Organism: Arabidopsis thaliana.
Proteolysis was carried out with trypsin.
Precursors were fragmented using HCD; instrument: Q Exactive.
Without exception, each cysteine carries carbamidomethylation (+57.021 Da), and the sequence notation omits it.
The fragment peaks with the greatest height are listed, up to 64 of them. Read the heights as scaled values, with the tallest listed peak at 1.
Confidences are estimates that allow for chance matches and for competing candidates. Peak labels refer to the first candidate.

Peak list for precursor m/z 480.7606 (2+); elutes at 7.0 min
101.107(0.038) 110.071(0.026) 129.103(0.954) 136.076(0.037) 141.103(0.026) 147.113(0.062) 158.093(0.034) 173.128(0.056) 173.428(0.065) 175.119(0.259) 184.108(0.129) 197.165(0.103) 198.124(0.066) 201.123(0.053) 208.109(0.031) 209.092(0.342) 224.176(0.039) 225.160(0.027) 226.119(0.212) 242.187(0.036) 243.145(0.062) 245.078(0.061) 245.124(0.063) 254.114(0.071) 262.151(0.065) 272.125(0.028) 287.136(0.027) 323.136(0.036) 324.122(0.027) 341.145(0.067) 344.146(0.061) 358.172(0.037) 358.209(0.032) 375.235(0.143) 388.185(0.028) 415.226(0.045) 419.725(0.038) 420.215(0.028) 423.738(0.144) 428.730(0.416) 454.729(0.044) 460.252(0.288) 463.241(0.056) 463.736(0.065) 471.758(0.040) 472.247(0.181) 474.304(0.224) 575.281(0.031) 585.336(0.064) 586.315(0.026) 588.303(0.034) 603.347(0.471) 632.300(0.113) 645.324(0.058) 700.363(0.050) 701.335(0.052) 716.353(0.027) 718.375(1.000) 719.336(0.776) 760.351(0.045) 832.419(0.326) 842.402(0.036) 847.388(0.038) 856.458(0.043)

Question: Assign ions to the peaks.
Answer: {"y1": 175.119, "y4": 460.252, "y5": 575.281, "y6": 632.300, "y7": 719.336, "y8": 832.419, "b2": 242.187, "y1-17": 158.093, "y2-17": 287.136, "b2-18": 224.176, "b2-17": 225.160, "a1": 101.107, "p-18^2+": 471.758, "p-17^2+": 472.247, "internal-DGV": 272.125}

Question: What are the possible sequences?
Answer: KLSGDGVER [0.99]
Likely interfering peptide: NKDEVISR, charge 2, m/z 480.76; its peaks: b2 243.145, y2 262.151, b3 358.172, y3 375.235, y4 474.304, y5 603.347, y6 718.375